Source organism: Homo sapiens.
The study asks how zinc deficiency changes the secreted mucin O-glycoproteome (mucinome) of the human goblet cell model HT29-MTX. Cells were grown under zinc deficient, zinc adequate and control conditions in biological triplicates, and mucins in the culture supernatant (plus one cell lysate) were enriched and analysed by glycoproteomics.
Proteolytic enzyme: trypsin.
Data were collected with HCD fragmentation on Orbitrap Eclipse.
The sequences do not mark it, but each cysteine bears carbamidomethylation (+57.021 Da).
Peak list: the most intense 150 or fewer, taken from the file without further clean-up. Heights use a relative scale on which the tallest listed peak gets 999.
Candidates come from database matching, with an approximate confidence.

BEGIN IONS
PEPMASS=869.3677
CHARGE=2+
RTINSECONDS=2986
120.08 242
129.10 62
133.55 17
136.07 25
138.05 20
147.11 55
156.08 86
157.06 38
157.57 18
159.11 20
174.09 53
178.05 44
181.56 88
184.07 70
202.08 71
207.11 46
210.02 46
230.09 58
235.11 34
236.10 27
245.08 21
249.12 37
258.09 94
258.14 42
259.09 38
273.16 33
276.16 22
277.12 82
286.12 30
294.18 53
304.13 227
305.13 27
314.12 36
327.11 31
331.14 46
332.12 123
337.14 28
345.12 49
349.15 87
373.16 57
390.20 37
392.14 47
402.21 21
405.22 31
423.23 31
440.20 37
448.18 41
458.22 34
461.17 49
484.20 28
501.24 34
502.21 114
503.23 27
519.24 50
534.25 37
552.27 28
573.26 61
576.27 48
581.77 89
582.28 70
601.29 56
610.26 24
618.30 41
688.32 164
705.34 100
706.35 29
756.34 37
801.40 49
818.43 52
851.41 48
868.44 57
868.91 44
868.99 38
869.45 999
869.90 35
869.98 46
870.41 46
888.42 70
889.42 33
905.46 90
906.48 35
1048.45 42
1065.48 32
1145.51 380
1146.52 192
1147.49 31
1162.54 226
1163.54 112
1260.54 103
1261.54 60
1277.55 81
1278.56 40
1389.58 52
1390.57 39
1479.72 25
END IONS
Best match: unidentified
Precursor neutral mass: 1736.721 Da